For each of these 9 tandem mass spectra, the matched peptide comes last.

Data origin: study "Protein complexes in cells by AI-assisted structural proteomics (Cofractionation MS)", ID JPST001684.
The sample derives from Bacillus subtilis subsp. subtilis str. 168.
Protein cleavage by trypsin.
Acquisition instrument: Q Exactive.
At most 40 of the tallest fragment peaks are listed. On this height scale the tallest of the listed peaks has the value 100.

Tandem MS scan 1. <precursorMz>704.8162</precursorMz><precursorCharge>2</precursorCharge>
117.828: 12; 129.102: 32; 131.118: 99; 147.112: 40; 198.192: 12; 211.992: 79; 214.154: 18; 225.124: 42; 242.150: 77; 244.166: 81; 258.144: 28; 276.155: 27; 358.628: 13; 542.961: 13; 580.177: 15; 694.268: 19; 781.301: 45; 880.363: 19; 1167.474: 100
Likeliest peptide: LQGTEVSC[+71.0371]EDEK, probability 90%
Annotated peaks:
m/z 147.112: y1
m/z 276.155: y2
m/z 694.268: y5
m/z 781.301: y6
m/z 880.363: y7
m/z 1167.474: y10
m/z 242.150: b2
m/z 129.102: y1-H2O
m/z 258.144: y2-H2O
m/z 225.124: b2-NH3
m/z 214.154: a2

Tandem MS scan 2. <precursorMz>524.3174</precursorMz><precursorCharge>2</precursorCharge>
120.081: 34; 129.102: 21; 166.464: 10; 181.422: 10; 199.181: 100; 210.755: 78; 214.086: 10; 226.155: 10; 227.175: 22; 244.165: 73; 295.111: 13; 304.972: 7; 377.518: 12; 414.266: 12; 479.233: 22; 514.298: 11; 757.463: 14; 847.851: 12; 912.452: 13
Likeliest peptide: LIFM[Oxidation]IAVPK, probability 90%
Theoretical neutral mass: 1046.6198 Da
Cleavages seen: 3 of 8
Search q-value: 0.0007
Order not fixed by the main ion series: F3-I5, A6-V7, P8-K9
Annotated peaks:
m/z 244.165: y2
m/z 414.266: y4
m/z 227.175: b2
m/z 129.102: y1-H2O
m/z 226.155: y2-H2O
m/z 757.463: y7-CH4SO
m/z 199.181: a2
m/z 295.111: int(FM[Oxidation])
m/z 479.233: int(FM[Oxidation]IA)
m/z 120.081: immonium F

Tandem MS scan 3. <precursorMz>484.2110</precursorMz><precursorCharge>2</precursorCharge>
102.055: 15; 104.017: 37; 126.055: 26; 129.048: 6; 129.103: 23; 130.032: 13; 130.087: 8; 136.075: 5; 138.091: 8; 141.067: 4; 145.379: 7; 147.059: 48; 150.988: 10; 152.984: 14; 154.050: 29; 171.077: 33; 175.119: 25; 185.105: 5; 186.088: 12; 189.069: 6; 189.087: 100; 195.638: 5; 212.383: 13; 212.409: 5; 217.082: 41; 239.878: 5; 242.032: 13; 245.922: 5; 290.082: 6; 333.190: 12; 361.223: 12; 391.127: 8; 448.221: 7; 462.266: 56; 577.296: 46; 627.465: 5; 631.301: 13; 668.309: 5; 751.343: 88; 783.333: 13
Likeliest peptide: SEC[+71.0371]DTSVR, probability 90%
Annotated peaks:
m/z 175.119: y1
m/z 361.223: y3
m/z 462.266: y4
m/z 577.296: y5
m/z 751.343: y6
m/z 217.082: b2
m/z 391.127: b3
m/z 189.087: a2
m/z 290.082: int(C[+71.0371]D)
m/z 102.055: immonium E

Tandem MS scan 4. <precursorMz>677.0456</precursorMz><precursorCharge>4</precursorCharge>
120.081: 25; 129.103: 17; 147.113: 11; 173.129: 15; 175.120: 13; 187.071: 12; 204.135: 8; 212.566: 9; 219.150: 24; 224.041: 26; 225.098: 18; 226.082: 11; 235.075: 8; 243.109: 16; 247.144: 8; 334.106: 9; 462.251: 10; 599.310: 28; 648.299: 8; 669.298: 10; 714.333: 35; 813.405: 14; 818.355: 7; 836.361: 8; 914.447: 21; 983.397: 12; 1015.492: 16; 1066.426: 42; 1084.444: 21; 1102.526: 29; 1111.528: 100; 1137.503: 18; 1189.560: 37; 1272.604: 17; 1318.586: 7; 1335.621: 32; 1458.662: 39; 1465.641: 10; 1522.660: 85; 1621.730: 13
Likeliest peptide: VFSHYDSM[+15.9949]TVGEM[+15.9949]SSTTVDHC[+71.0371]IR, probability 90%
Annotated peaks:
m/z 175.120: y1
m/z 462.251: y3
m/z 599.310: y4
m/z 714.333: y5
m/z 813.405: y6
m/z 914.447: y7
m/z 1015.492: y8
m/z 1102.526: y9
m/z 1189.560: y10
m/z 1465.641: y12
m/z 1522.660: y13
m/z 1621.730: y14
m/z 247.144: b2
m/z 836.361: b7
m/z 983.397: b8
m/z 1084.444: b9
m/z 1272.604: y11-CH4SO
m/z 1318.586: y11-H2O
m/z 1458.662: y13-CH4SO
m/z 818.355: b7-H2O
m/z 1066.426: b9-H2O
m/z 219.150: a2
m/z 187.071: int(GE)
m/z 225.098: int(SH)
m/z 235.075: int(SM[+15.9949])
m/z 334.106: int(GEM[+15.9949])
m/z 120.081: immonium F

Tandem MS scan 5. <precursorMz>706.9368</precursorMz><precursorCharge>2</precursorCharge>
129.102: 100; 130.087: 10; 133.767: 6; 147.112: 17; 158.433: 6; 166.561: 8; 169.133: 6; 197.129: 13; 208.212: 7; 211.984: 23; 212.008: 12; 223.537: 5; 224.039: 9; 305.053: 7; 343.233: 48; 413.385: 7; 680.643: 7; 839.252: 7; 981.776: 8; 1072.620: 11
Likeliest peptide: KLVC[+71.0371]VTNLKPVK, probability 90%
Annotated peaks:
m/z 147.112: y1
m/z 343.233: y3
m/z 1072.620: y9
m/z 129.102: y1-H2O
m/z 130.087: y1-NH3

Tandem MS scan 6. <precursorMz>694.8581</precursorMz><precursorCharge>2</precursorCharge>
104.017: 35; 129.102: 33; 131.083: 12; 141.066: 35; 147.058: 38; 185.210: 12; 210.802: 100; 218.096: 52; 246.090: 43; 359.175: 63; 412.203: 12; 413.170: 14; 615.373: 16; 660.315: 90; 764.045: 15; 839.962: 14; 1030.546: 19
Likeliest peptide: C[+71.0371]ALAVSIPGEETK, probability 90%
Annotated peaks:
m/z 660.315: y6
m/z 1030.546: y10
m/z 246.090: b2
m/z 359.175: b3
m/z 129.102: y1-H2O
m/z 412.203: b4-H2O
m/z 147.058: a1
m/z 218.096: a2
m/z 413.170: int(PGEE)

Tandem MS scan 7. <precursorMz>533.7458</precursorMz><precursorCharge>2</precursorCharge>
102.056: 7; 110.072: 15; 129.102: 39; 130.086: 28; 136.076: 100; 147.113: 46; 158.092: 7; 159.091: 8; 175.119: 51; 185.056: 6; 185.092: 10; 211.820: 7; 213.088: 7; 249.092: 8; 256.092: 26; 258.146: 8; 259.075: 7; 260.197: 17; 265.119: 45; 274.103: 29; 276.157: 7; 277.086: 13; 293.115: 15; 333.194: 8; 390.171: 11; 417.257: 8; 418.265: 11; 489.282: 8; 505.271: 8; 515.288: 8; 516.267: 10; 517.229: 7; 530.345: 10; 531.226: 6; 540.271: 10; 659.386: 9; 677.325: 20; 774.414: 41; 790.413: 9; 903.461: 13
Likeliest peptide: M[Oxidation]EIHTYEK, probability 99%
Theoretical neutral mass: 1065.4801 Da
Cleavages seen: 5 of 7
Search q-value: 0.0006
Order not fixed by the main ion series: M1-E2, T5-Y6
Annotated peaks:
m/z 147.113: y1
m/z 276.157: y2
m/z 540.271: y4
m/z 677.325: y5
m/z 790.413: y6
m/z 277.086: b2
m/z 390.171: b3
m/z 129.102: y1-H2O
m/z 130.086: y1-NH3
m/z 258.146: y2-H2O
m/z 213.088: b2-CH4SO
m/z 259.075: b2-H2O
m/z 249.092: a2
m/z 265.119: int(TY)
m/z 293.115: int(YE)
m/z 531.226: int(HTYE)
m/z 102.056: immonium E
m/z 110.072: immonium H
m/z 136.076: immonium Y

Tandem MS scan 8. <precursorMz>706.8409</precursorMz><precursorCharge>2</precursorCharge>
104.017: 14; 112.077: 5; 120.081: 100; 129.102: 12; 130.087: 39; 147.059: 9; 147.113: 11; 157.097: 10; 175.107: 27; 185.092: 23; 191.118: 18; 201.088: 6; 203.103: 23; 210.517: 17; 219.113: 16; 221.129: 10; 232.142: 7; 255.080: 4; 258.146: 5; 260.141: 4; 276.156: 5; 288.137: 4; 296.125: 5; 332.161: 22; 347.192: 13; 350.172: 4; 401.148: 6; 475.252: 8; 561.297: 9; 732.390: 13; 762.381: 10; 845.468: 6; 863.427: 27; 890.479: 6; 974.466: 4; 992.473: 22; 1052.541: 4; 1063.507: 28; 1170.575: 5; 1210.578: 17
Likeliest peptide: TTFAETC[+71.0371]LQAEK, probability 90%
Annotated peaks:
m/z 147.113: y1
m/z 276.156: y2
m/z 347.192: y3
m/z 475.252: y4
m/z 762.381: y6
m/z 863.427: y7
m/z 992.473: y8
m/z 1063.507: y9
m/z 1210.578: y10
m/z 203.103: b2
m/z 350.172: b3
m/z 129.102: y1-H2O
m/z 130.087: y1-NH3
m/z 258.146: y2-H2O
m/z 974.466: y8-H2O
m/z 185.092: b2-H2O
m/z 332.161: b3-H2O
m/z 175.107: a2
m/z 191.118: int(FA-CO)
m/z 201.088: int(AE)
m/z 219.113: int(FA)
m/z 260.141: int(C[+71.0371]L-CO)
m/z 288.137: int(C[+71.0371]L)
m/z 120.081: immonium F

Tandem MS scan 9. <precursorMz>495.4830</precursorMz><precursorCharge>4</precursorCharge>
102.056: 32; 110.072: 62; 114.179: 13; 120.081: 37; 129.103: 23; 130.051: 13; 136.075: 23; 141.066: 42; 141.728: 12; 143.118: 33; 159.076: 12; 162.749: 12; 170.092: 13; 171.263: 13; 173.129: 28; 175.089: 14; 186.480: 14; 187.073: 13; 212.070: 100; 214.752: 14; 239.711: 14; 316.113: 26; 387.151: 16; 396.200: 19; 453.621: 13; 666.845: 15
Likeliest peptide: ADEAMEPSLPFHENVHR, probability 90%
Theoretical neutral mass: 1977.9003 Da
Cleavages seen: 5 of 16
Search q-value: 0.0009
Order not fixed by the main ion series: A1-D2, M5-E6, P7-F11, H12-R17
Annotated peaks:
m/z 396.200: y6 2+
m/z 666.845: y11 2+
m/z 187.073: b2
m/z 316.113: b3
m/z 387.151: b4
m/z 159.076: a2
m/z 102.056: immonium E
m/z 110.072: immonium H
m/z 120.081: immonium F